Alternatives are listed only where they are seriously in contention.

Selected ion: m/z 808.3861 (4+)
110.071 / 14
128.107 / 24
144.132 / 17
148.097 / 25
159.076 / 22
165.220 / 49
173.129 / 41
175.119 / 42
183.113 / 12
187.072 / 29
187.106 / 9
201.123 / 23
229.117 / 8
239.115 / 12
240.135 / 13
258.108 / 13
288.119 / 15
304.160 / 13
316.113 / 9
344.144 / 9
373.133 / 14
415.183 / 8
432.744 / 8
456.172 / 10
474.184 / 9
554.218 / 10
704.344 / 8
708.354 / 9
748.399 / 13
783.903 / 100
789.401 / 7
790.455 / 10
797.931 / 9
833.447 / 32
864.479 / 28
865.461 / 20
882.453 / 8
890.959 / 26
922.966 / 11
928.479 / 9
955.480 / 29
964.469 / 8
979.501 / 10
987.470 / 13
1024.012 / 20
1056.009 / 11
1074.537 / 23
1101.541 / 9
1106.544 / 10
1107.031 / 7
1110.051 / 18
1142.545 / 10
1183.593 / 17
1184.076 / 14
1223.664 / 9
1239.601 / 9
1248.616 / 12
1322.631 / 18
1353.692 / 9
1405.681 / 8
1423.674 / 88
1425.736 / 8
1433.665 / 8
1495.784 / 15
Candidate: VTGEADVEFATHEDAVAAMSK[Dimethyl]DK[Dimethyl]ANM[Oxidation]QHR, probability 30%; something unlisted, probability 70%
Precursor neutral mass: 3229.515 Da
Fragment ions: {"y1": 175.119, "y7": 928.479, "y16²⁺": 922.966, "y17²⁺": 987.470, "y18²⁺": 1056.009, "y18³⁺": 704.344, "y19²⁺": 1106.544, "b2": 201.123, "b25²⁺": 1322.631, "y6-CH4SO": 708.354, "y7-CH4SO": 864.479, "y13-CH4SO": 1495.784, "y16-CH4SO²⁺": 890.959, "y17-CH4SO²⁺": 955.480, "y18-CH4SO²⁺": 1024.012, "y19-CH4SO²⁺": 1074.537, "b2-H2O": 183.113, "b3-H2O": 240.135, "a2": 173.129, "int. GEA": 258.108, "int. TGE": 288.119, "int. EAD": 316.113, "int. DVE": 344.144, "int. GEAD": 373.133, "int. EADV": 415.183, "immonium H": 110.071}

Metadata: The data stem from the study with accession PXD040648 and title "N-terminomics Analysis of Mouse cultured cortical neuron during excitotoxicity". The sample was obtained from Mus musculus. Experimental condition: strain: C57BL/6; material: primary cortical neurons (embryonic, 7 days in vitro); medium: neurobasal medium with B27; extract: N-terminal peptide enrichment (TAILS); fraction: fraction 2. Peptides were generated by digestion with trypsin. Fragmentation: HCD; instrument: LTQ Orbitrap.